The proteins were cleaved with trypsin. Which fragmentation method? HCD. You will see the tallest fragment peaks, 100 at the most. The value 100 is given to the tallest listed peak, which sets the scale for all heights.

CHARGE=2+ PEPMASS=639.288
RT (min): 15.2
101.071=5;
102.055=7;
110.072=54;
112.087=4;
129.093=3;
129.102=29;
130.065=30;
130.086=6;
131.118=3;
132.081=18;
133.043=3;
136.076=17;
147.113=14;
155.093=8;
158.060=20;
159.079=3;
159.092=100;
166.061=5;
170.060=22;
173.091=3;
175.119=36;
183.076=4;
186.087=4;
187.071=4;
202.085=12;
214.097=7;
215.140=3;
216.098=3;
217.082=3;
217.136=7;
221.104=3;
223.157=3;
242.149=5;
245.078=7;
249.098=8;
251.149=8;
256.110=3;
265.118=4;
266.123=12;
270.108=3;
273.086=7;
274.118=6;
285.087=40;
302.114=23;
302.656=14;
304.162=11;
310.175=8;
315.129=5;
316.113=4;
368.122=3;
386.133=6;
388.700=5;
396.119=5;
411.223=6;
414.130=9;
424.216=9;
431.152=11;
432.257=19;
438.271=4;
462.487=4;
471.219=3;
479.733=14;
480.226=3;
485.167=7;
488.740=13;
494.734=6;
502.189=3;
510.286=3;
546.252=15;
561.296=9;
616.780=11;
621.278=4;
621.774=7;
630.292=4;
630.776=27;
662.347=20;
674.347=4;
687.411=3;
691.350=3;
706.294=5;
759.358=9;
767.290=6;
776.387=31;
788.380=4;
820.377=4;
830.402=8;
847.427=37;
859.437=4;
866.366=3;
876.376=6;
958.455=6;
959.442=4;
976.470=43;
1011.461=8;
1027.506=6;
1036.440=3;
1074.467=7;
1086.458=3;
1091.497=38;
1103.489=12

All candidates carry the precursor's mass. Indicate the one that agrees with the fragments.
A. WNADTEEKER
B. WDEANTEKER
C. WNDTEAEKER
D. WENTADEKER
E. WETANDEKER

B, which is WDEANTEKER. Matched b and y ions by option: 6 for A, 16 for B, 6 for C, 6 for D and 6 for E.

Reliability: 0.90
Marked peaks: y1 at 175.119 | y2 at 304.162 | y3 at 432.257 | y4 at 561.296 | y5 at 662.347 | y6 at 776.387 | y6^2 at 388.700 | y7 at 847.427 | y7^2 at 424.216 | y8 at 976.470 | y8^2 at 488.740 | y9 at 1091.497 | y9^2 at 546.252 | b2 at 302.114 | b3 at 431.152 | b4 at 502.189 | y6-NH3 at 759.358 | y7-NH3 at 830.402 | y8-H2O at 958.455 | y8-NH3 at 959.442 | y8-H2O^2 at 479.733 | y8-NH3^2 at 480.226 | y9-NH3 at 1074.467 | a2 at 274.118 | precursor-H2O^2 at 630.292 | precursor-NH3^2 at 630.776 | int AN at 186.087 | int NT at 216.098 | int DE-CO at 217.082 | int DE at 245.078 | int EAN at 315.129 | int DEA at 316.113 | immonium E at 102.055 | immonium R-NH3 at 112.087 | immonium W at 159.092